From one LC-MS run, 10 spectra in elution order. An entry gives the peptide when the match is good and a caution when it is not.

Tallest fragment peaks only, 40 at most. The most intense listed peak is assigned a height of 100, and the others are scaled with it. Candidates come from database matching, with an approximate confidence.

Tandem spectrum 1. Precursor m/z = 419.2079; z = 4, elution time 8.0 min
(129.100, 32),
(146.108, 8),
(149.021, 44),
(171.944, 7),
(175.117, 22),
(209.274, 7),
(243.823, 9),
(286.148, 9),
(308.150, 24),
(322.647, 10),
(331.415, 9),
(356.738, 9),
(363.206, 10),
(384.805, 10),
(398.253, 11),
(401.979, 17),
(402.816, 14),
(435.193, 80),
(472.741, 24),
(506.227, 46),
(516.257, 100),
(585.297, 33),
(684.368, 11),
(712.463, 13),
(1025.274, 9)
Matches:
1) RYDAHSGGEREIQR [90%]
Modified residues: none
Precursor error: -0.3 ppm
Intensity explained: 51%
Bonds covered: 5 of 13
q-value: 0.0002
From protein: 26S proteasome regulatory subunit 4 homolog A (RPT2A, Q9SZD4)
Fragment matches: 516.257 is y9²⁺, 435.193 is b3, 506.227 is b4, 472.741 is y8²⁺, 175.117 is y1, 684.368 is y5-NH3, 286.148 is y2-NH3

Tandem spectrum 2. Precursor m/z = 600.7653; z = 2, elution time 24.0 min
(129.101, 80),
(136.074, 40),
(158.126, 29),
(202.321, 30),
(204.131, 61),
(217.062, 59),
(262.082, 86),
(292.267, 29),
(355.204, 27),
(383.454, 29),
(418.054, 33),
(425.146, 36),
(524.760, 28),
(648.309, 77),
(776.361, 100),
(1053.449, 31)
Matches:
1) M[Oxidation]NYGASLEDGK [90%]
Modified residues: oxidation on M1
Precursor error: +2.7 ppm
Intensity explained: 49%
Bonds covered: 4 of 10
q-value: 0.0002
Fragment matches: 262.082 is b2, 129.101 is y1-H2O, 648.309 is y6, 204.131 is y2, 136.074 is imm. Y, 425.146 is b3

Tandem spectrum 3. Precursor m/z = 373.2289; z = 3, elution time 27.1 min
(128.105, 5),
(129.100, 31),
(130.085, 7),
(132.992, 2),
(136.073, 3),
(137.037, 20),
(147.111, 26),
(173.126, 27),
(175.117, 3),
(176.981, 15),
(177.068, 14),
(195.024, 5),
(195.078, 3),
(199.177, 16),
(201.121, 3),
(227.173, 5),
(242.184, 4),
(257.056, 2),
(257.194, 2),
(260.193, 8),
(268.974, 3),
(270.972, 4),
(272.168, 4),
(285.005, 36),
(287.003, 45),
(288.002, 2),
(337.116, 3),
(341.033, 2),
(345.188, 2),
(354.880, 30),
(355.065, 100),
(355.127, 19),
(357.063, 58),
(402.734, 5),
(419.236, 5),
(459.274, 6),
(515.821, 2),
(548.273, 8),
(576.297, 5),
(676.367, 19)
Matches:
1) SILKKEFPR [90%]
Modified residues: none
Precursor error: -0.6 ppm
Intensity explained: 15%
Bonds covered: 8 of 8
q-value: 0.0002
From protein: Large ribosomal subunit protein eL28z (RPL28A, O82204)
Fragment matches: 173.126 is a2, 676.367 is y5, 548.273 is y4, 459.274 is y7²⁺, 419.236 is y3, 402.734 is y6²⁺, 272.168 is y2, 175.117 is y1, 201.121 is b2, 515.821 is y8²⁺

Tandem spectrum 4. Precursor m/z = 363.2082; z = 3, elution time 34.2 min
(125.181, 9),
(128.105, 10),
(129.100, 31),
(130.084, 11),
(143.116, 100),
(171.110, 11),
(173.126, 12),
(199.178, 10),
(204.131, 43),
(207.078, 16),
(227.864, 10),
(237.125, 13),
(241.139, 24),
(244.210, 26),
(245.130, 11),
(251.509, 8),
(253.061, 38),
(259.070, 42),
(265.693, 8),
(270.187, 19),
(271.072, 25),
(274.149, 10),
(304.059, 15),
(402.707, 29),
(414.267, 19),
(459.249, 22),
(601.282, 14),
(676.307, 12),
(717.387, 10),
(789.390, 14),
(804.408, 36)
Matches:
1) GLLSDRLEGK [90%]
Modified residues: none
Precursor error: -0.5 ppm
Intensity explained: 43%
Bonds covered: 3 of 9
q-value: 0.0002
From protein: Protein disulfide-isomerase 2-3 (PDIL2-3, O48773)
Fragment matches: 143.116 is a2, 204.131 is y2, 804.408 is y7, 129.100 is y1-H2O, 402.707 is y7²⁺, 459.249 is y8²⁺, 130.084 is y1-NH3, 171.110 is b2

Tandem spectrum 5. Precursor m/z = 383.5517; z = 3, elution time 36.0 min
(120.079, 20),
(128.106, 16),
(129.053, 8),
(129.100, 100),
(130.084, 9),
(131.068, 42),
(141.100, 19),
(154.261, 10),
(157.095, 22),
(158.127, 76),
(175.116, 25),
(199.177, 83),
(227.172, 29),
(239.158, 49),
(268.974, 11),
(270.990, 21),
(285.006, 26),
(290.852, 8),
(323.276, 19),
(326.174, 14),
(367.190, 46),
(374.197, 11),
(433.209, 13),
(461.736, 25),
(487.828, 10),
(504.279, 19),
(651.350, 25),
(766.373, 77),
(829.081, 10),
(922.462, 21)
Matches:
1) IIGVDFNSKR [90%]
Modified residues: none
Precursor error: -1.5 ppm
Intensity explained: 39%
Bonds covered: 5 of 9
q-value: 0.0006
Fragment matches: 199.177 is a2, 766.373 is y6, 227.172 is b2, 651.350 is y5, 175.116 is y1, 461.736 is y8²⁺, 922.462 is y8, 120.079 is imm. F, 504.279 is y4, 326.174 is y5²⁺

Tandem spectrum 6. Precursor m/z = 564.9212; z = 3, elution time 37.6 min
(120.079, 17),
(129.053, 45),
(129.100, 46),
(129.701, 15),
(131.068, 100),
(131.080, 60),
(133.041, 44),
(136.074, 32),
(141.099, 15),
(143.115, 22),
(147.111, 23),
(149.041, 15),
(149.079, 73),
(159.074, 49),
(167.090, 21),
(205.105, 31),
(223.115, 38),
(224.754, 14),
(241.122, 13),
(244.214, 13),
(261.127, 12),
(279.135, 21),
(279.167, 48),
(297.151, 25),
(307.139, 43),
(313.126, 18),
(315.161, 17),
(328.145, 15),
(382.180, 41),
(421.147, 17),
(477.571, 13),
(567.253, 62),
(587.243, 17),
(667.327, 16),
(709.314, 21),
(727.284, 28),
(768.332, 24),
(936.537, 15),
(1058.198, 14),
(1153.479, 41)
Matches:
1) GTPFHPTEVC[Carbamidomethyl]PYC[Carbamidomethyl]K [90%]
Modified residues: carbamidomethylation on C10 and carbamidomethylation on C13
Precursor error: -1.1 ppm
Intensity explained: 45%
Bonds covered: 6 of 13
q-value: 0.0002
From protein: EID1-like F-box protein 2 (EDL2, Q9FLZ8)
Fragment matches: 567.253 is y4, 131.080 is a2, 159.074 is b2, 129.100 is y1-H2O, 133.041 is imm. C(cam), 307.139 is y2, 1153.479 is y9, 382.180 is internal PFH, 136.074 is imm. Y, 727.284 is y5, 147.111 is y1, 120.079 is imm. F, 587.243 is internal PTEVC[Carbamidomethyl], 421.147 is internal C[Carbamidomethyl]PY, 328.145 is internal PTE

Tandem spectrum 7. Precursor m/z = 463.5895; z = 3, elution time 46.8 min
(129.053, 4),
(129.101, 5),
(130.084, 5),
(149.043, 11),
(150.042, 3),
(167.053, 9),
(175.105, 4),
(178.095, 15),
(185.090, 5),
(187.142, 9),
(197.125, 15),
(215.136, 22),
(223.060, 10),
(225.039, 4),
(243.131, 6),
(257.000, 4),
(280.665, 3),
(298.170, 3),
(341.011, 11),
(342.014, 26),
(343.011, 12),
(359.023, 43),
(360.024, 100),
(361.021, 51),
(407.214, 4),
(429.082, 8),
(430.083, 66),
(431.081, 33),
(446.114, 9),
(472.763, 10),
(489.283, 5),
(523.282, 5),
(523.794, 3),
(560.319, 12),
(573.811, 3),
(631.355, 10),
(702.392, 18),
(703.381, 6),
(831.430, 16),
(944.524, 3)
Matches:
1) ELTTLEAAAWRK [90%]
Modified residues: none
Precursor error: +0.5 ppm
Intensity explained: 21%
Bonds covered: 8 of 11
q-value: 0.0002
Fragment matches: 215.136 is a2, 702.392 is y6, 831.430 is y7, 560.319 is y4, 631.355 is y5, 472.763 is y8²⁺, 243.131 is b2, 129.101 is y1-H2O, 489.283 is y3, 523.282 is y9²⁺, 130.084 is y1-NH3, 407.214 is y7-H2O²⁺, 280.665 is y4²⁺, 944.524 is y8, 573.811 is y10²⁺

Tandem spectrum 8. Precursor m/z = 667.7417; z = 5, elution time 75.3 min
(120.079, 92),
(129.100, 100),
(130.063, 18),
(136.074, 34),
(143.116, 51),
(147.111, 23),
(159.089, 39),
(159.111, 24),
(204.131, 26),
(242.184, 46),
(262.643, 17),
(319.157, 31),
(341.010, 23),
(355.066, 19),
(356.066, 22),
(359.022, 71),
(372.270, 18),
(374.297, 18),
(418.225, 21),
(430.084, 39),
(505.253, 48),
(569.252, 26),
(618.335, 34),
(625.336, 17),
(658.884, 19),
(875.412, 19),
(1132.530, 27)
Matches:
1) QASHLLKYDSTLGIFDADVKPSGDSALSVDGK [60%]
Fragment matches: 129.100 is y1-H2O, 120.079 is imm. F, 505.253 is y5, 618.335 is y6, 136.074 is imm. Y, 319.157 is y3, 1132.530 is y12, 204.131 is y2, 147.111 is y1, 418.225 is y4

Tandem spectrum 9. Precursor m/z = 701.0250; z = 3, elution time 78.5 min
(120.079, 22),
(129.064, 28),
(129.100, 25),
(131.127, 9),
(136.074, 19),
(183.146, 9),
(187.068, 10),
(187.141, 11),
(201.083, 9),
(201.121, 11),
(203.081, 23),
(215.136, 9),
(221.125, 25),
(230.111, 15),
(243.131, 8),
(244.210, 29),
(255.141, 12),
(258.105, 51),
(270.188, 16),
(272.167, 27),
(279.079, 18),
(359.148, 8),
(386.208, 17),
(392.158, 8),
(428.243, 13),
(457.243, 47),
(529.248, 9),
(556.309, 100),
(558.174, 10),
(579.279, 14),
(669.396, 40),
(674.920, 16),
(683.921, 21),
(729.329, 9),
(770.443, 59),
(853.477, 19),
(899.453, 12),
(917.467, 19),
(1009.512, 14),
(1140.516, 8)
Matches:
1) AGELSAAEIDNLM[Oxidation]TIVANPR [90%]
Modified residues: oxidation on M13
Precursor error: +0.5 ppm
Intensity explained: 64%
Bonds covered: 11 of 19
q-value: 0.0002
Fragment matches: 556.309 is y5, 770.443 is y7, 258.105 is b3, 457.243 is y4, 669.396 is y6, 129.064 is b2, 272.167 is y2, 853.477 is y8-CH4SO, 917.467 is y8, 386.208 is y3, 230.111 is a3, 899.453 is y8-H2O, 255.141 is y2-NH3, 201.121 is internal LS, 187.141 is internal TI-CO, 187.068 is internal GE, 529.248 is b6, 729.329 is b8, 201.083 is internal AE, 215.136 is internal TI, 243.131 is internal EL, 359.148 is internal SAAE

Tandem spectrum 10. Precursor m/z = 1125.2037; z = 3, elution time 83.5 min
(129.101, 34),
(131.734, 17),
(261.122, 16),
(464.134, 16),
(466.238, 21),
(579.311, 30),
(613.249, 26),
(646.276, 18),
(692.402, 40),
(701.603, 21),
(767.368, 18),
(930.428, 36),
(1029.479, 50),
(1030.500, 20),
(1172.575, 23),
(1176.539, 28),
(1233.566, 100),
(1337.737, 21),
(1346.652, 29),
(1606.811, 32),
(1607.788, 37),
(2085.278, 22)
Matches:
1) TVQHLIGSGM[Oxidation]DPGTENNPYLGFVYTSFQER [60%]
Fragment matches: 1233.566 is y10, 1029.479 is y8, 692.402 is b6, 930.428 is y7, 1606.811 is y13, 579.311 is b5, 1346.652 is y11, 1176.539 is y9, 466.238 is b4, 767.368 is y6, 261.122 is internal PY

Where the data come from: Organism of origin: Arabidopsis thaliana. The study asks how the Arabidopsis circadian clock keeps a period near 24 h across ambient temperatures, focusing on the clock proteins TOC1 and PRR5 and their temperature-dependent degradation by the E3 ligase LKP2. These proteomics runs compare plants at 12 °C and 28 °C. The protein sample was treated with trypsin for digestion. Mass spectrometer Orbitrap Exploris 480, fragmentation HCD.